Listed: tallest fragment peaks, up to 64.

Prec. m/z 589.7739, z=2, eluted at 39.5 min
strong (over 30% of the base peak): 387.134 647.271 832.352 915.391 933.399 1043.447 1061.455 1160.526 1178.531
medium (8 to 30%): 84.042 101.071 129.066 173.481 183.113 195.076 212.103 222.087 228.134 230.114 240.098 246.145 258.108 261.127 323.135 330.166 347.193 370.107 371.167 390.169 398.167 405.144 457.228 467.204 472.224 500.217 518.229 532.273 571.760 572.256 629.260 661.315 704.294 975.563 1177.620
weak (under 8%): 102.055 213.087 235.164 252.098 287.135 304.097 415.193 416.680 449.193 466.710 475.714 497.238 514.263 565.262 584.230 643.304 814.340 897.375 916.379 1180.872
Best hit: EQM(+15.99)LEGQTQV (0.99)
Elemental formula: C47H79N13O20S; Monoisotopic mass: 1177.5285 Da; Precursor error: +4.0 ppm; Backbone bonds with an ion: 8 of 9; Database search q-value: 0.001; From protein: Protein dpy-30 homolog (DPY30, Q9C005); Precursor neutral mass: 1177.533 Da; Order not fixed by the main ion series: E1-Q2
Ions assigned: y2 246.145 | y3 347.193 | y5 532.273 | y6 661.315 | b2 258.108 | b3 405.144 | b4 518.229 | b5 647.271 | b6 704.294 | b7 832.352 | b8 933.399 | b9 1061.455 | y2-H2O 228.134 | y3-NH3 330.166 | y5-H2O 514.263 | y6-H2O 643.304 | b2-H2O 240.098 | b3-H2O 387.134 | b4-H2O 500.217 | b5-H2O 629.260 | b7-H2O 814.340 | b8-H2O 915.391 | b8-NH3 916.379 | b9-H2O 1043.447 | a1 102.055 | a2 230.114 | p 1178.531 | internal-M(+15.99)L 261.127 | internal-GQT 287.135 | internal-M(+15.99)LE 390.169 | internal-GQTQ 415.193 | Q immonium 101.071

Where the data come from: The specimen is from Homo sapiens. Conditions of this sample: run type: fraction series; strain: SK-N-MC expressing HLA-A*02:01; material: cells; health: Ewing sarcoma; treatment: untreated; extract: HLA class I peptides (bb7.2 immunoprecipitation); fraction: 3. The peptides were not produced by a protease digestion step. Spectrometer: Orbitrap Fusion.